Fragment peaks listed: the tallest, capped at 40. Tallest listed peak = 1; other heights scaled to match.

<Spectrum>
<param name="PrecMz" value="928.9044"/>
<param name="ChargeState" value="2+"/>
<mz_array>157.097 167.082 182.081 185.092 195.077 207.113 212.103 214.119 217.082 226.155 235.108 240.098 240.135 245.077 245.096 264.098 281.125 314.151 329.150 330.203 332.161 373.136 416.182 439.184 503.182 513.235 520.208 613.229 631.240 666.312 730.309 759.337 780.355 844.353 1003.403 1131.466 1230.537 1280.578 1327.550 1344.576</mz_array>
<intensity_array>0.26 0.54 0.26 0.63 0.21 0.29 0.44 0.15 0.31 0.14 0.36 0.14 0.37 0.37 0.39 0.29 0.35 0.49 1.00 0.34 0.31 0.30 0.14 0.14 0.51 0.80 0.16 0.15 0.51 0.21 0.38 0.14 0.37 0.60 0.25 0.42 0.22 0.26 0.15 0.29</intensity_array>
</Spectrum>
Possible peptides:
1. DEQKPM[Oxidation]EEQVNPSFY, probability 0.99
Elemental formula: C80H117N19O30S | Calculated monoisotopic mass: 1855.7934 Da | Cleavages seen: 9 of 14 | Source protein: Glutamate dehydrogenase (gdh-1, Q23621) | Position in protein: 30-44 | Taxon: Caenorhabditis elegans | Stretches of unproven order: D1-E2, K4-E8
Interpreted peaks:
y2: 329.150
y4: 513.235
internal-PM[Oxidation]EEQ: 631.240
internal-PM[Oxidation]EE: 503.182
internal-PSF-H2O: 314.151
b9: 1131.466
internal-PM[Oxidation]EEQV: 730.309
b2: 245.077
internal-PSF: 332.161
a2: 217.082
b3: 373.136
b11: 1344.576
b11-CH4SO: 1280.578
y1: 182.081
b8: 1003.403
b10: 1230.537
b11-NH3: 1327.550
y3: 416.182

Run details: The sample was taken from Caenorhabditis elegans. Recorded for this sample: strain: syp-4::ha(ie29); gfp::cosa-1(meIs8); genotype: HA-tagged SYP-4, GFP-tagged COSA-1; material: meiotic nuclei from germline; time: young adult (48 hours after L1); medium: peptone-enriched nematode growth medium with E. coli OP50; treatment: bait: anti-HA antibody (SYP-4::HA); extract: anti-HA immunoprecipitation, in-gel digestion. Cleaved with chymotrypsin.